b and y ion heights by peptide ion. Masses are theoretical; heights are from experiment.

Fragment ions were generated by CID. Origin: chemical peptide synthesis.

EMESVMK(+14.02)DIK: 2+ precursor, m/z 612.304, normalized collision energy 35
260.197 41 y2
261.090 3 b2
375.224 1 y3
390.133 1 b3
417.741 3 y7++
482.263 3 y8++
517.334 3 y4
547.783 10 y9++
576.233 2 b5
648.375 7 y5
747.443 3 y6
834.475 11 y7
963.518 10 y8
964.411 100 b8
1077.495 14 b9

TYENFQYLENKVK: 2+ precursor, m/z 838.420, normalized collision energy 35
246.181 7 y2
265.118 7 b2
374.276 17 y3
394.161 7 b3
488.319 38 y4
508.204 10 b4
584.822 10 y9++
617.362 45 y5
641.843 55 y10++
655.272 21 b5
706.364 100 y11++
715.833 7 b11++
730.446 55 y6
765.367 24 b12++
783.331 28 b6
787.896 24 y12++
893.509 97 y7
946.394 10 b7
1021.568 62 y8
1059.478 10 b8
1168.636 45 y9
1188.521 7 b9
1282.679 34 y10
1411.722 28 y11
1430.659 7 b11
1529.727 28 b12

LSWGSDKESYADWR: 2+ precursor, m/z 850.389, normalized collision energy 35
361.198 88 y2
476.225 6 y3
531.256 1 b5
547.262 2 y4
585.265 10 y9++
628.781 4 y10++
646.283 5 b6
657.291 12 y11++
710.326 5 y5
750.331 45 y12++
763.333 2 b13++
774.378 4 b7
793.847 16 y13++
797.358 24 y6
903.421 5 b8
926.400 16 y7
990.453 2 b9
1054.495 20 y8
1153.516 5 b10
1169.522 8 y9
1224.553 4 b11
1256.554 6 y10
1313.576 10 y11
1339.580 100 b12
1525.659 3 b13

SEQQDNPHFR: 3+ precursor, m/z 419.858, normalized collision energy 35
217.082 22 b2
230.127 3 y3++
278.653 7 y4++
322.187 2 y2
335.675 9 y5++
345.140 3 b3
393.188 10 y6++
457.217 23 y7++
459.246 1 y3
473.199 1 b4
521.247 100 y8++
556.299 3 y4
585.768 1 y9++
588.226 3 b5
670.342 1 y5

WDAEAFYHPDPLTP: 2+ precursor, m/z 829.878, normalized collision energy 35
302.114 2 b2
373.151 2 b3
427.255 3 y4
502.193 3 b4
573.230 3 b5
639.335 3 y6
643.806 1 y11++
679.325 3 y12++
720.299 3 b6
721.822 4 b12++
736.838 3 y13++
772.346 100 b13++
776.394 6 y7
883.362 4 b7
939.457 7 y8
1020.421 7 b8
1086.526 8 y9
1157.563 6 y10
1232.501 14 b10
1286.605 2 y11
1357.642 5 y12
1442.638 15 b12
1543.685 10 b13

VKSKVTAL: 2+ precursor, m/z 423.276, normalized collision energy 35
132.102 4 y1
203.139 4 y2
228.171 18 b2
304.187 2 y3
315.203 3 b3
322.211 2 b6++
357.729 16 b7++
373.742 22 y7++
403.255 2 y4
443.298 2 b4
531.350 4 y5
542.366 4 b5
618.382 100 y6
643.414 6 b6
714.451 9 b7
746.477 4 y7

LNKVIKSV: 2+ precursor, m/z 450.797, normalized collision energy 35
205.118 52 y2
228.134 43 b2
333.213 56 y3
337.234 35 y6++
348.742 24 b6++
356.229 40 b3
392.258 70 b7++
394.255 79 y7++
455.298 40 b4
545.366 97 y5
568.382 79 b5
673.461 100 y6
696.477 63 b6
783.509 6 b7
787.504 14 y7

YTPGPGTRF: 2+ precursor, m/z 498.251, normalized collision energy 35
265.118 8 b2
289.158 2 y5++
366.195 100 y7++
480.257 1 y4
577.309 3 y5
634.331 2 y6
731.383 19 y7

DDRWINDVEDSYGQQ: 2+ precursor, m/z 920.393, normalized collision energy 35
275.135 2 y2
332.156 8 y3
458.201 1 b7++
495.220 15 y4
572.257 2 b9++
573.242 7 b4
582.252 15 y5
629.770 1 b10++
673.286 4 b11++
686.326 17 b5
697.279 23 y6
754.818 5 b12++
783.329 9 b13++
800.369 23 b6
805.366 4 y13++
826.321 43 y7
847.358 100 b14++
862.879 4 y14++
925.390 1 y8
1014.464 74 b8
1040.417 9 y9
1143.506 62 b9
1154.460 11 y10
1258.533 46 b10
1267.544 3 y11
1345.566 26 b11
1508.629 53 b12
1565.650 14 b13
1693.709 22 b14

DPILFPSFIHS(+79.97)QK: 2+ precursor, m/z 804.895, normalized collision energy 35
275.171 1 y2
326.171 21 b3
439.255 29 b4
442.170 6 y3
463.710 6 y7++
512.237 9 y8++
579.229 5 y4
584.313 1 b10++
586.324 60 b5
642.313 17 y10++
667.813 3 b11++
683.376 7 b6
692.313 6 y5
698.855 55 y11++
731.842 8 b12++
747.381 100 y12++
770.408 9 b7
839.381 4 y6
917.477 3 b8
926.413 15 y7
1023.466 99 y8
1030.561 8 b9
1167.620 6 b10
1170.534 47 y9
1283.618 14 y10
1334.618 2 b11
1396.703 2 y11
1462.677 2 b12

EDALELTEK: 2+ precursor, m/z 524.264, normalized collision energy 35
245.077 3 b2
276.155 5 y2
316.114 3 b3
366.711 4 y6++
377.203 34 y3
402.229 5 y7++
429.198 3 b4
490.287 71 y4
558.241 2 b5
619.330 100 y5
671.325 1 b6
732.414 15 y6
803.451 10 y7